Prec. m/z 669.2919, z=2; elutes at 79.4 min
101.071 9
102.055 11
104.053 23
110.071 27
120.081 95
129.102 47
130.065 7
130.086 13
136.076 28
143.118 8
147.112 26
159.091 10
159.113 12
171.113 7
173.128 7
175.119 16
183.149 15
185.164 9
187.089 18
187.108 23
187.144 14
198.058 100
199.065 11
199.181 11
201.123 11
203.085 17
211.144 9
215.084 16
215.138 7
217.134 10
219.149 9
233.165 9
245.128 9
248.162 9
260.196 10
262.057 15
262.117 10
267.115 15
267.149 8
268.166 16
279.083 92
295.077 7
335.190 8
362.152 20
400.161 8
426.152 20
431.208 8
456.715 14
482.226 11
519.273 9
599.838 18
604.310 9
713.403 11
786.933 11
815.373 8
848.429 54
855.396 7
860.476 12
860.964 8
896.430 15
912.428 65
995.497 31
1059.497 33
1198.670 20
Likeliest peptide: MM(ox)FPFWM(ox)STK
Posterior probability: 0.75
Not ruled out: M(ox)MFPFWM(ox)STK [0.20]
The site of the modification is ambiguous.
Protein match: Uncharacterized protein (A0A7M7TCF4)
Position in protein: 257-266
Precursor neutral mass: 1336.569 Da
Assignments for the first candidate: {"immonium F": 120.081, "b2": 279.083, "y7": 912.428, "y7-CH4SO": 848.429, "y1-H2O": 129.102, "y8": 1059.497, "y8-CH4SO": 995.497, "y1": 147.112, "immonium M": 104.053, "b3-CH4SO": 362.152, "b3": 426.152, "b2-CH4SO": 215.084, "y7++": 456.715, "y1-NH3": 130.086, "y4": 482.226, "immonium W": 159.091, "y2": 248.162, "y5-CH4SO": 604.310, "y6": 815.373, "y3": 335.190, "internal PFW": 431.208}

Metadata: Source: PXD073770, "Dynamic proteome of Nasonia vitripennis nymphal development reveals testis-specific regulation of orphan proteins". The sample was sourced from Nasonia vitripennis. Peptides were generated by digestion with trypsin. Note that the instrument was Q Exactive HF.